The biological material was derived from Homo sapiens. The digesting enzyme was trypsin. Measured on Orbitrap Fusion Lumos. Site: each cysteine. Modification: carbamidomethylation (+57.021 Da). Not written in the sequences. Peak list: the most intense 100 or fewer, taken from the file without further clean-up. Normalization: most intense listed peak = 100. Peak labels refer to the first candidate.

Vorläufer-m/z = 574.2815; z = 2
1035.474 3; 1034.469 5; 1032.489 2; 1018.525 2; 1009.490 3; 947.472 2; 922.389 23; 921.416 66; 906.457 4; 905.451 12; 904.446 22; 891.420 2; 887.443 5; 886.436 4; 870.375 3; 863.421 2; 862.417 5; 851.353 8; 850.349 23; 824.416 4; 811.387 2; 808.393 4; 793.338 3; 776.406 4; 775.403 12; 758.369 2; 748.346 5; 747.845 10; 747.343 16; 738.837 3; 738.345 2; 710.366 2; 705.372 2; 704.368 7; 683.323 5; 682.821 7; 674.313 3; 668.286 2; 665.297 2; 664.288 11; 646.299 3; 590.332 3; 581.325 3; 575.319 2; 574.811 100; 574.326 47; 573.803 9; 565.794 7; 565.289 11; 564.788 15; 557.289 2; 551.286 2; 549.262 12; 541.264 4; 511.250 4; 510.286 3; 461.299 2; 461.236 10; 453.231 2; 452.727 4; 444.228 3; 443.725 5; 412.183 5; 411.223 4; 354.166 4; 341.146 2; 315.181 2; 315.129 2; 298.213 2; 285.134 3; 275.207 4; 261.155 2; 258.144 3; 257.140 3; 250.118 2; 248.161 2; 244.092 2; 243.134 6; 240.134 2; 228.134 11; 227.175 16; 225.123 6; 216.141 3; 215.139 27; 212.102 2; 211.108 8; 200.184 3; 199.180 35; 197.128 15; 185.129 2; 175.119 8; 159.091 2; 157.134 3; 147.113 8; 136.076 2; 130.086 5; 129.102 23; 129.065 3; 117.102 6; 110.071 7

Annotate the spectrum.
y1 = 175.12, y5 = 549.26, y6 = 664.29, y7 = 793.34, y8 = 850.35, y10 = 1034.47, b2 = 227.18, b3 = 298.21, a2 = 199.18, a2 13C = 200.18, y6 13C = 665.30, y8 13C = 851.35, y10 13C = 1035.47

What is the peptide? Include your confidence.
#1 LLAGEDGTSER, very high, 99%
Probable second peptide in the scan: VQPNEAVYTK, 2+, precursor 574.80. Ions: y1 = 147.11, b2 = 228.13, y2 = 248.16, y3 = 411.22, y5 = 581.33, y6 = 710.37, y7 = 824.42